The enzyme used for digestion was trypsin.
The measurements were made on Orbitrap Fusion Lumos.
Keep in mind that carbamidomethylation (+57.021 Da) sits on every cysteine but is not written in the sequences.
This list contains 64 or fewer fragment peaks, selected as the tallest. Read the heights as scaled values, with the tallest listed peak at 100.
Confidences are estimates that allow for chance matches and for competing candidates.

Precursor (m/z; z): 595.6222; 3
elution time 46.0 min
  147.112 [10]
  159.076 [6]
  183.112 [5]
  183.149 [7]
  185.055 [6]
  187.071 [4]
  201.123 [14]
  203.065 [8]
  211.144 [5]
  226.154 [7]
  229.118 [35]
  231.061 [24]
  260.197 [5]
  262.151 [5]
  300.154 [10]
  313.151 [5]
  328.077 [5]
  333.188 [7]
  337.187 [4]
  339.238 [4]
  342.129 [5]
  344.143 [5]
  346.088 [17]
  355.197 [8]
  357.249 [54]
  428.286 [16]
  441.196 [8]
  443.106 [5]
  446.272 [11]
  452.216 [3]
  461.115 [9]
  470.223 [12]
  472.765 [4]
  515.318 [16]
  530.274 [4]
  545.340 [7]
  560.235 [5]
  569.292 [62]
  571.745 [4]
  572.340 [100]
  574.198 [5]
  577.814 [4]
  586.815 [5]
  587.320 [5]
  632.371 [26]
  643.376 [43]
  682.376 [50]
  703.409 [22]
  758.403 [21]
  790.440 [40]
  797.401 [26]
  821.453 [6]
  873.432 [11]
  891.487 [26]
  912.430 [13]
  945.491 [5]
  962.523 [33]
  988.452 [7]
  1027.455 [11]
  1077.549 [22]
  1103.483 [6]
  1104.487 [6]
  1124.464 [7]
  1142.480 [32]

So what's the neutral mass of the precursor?
It comes to 1783.845 Da, via (m/z − 1.00728) × 3.

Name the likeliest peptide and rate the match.
KPEDVLDDDDAGSAPLK [99%]

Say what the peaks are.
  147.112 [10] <y1>
  159.076 [6] <internal-SA>
  183.112 [5] <unknown>
  183.149 [7] <internal-PL-CO>
  185.055 [6] <unknown>
  187.071 [4] <internal-DA>
  201.123 [14] <unknown>
  203.065 [8] <internal-DD-CO>
  211.144 [5] <internal-PL>
  226.154 [7] <b2>
  229.118 [35] <unknown>
  231.061 [24] <internal-DD>
  260.197 [5] <y2>
  262.151 [5] <unknown>
  300.154 [10] <unknown>
  313.151 [5] <internal-GSAP>
  328.077 [5] <unknown>
  333.188 [7] <unknown>
  337.187 [4] <b3-H2O>
  339.238 [4] <y3-H2O>
  342.129 [5] <internal-PED>
  344.143 [5] <internal-EDV>
  346.088 [17] <internal-DDD>
  355.197 [8] <b3>
  357.249 [54] <y3>
  428.286 [16] <y4>
  441.196 [8] <internal-PEDV>
  443.106 [5] <unknown>
  446.272 [11] <unknown>
  452.216 [3] <b4-H2O>
  461.115 [9] <internal-DDDD>
  470.223 [12] <b4>
  472.765 [4] <unknown>
  515.318 [16] <y5>
  530.274 [4] <unknown>
  545.340 [7] <unknown>
  560.235 [5] <unknown>
  569.292 [62] <b5>
  571.745 [4] <b10(2+)>
  572.340 [100] <y6>
  574.198 [5] <unknown>
  577.814 [4] <unknown>
  586.815 [5] <unknown>
  587.320 [5] <unknown>
  632.371 [26] <unknown>
  643.376 [43] <y7>
  682.376 [50] <b6>
  703.409 [22] <unknown>
  758.403 [21] <y8>
  790.440 [40] <unknown>
  797.401 [26] <b7>
  821.453 [6] <unknown>
  873.432 [11] <y9>
  891.487 [26] <unknown>
  912.430 [13] <b8>
  945.491 [5] <unknown>
  962.523 [33] <unknown>
  988.452 [7] <y10>
  1027.455 [11] <b9>
  1077.549 [22] <unknown>
  1103.483 [6] <y11>
  1104.487 [6] <y11 iso1>
  1124.464 [7] <b10-H2O>
  1142.480 [32] <b10>
Further peaks fit a co-eluting peptide: IDATSASVLASR/2 at m/z 595.82, with b2 229.118, y2 262.151, b3 300.154, y3 333.188, y4 446.272, y5 545.340, y6 632.371, y7 703.409, y8 790.440, y9 891.487, y10 962.523, y11 1077.549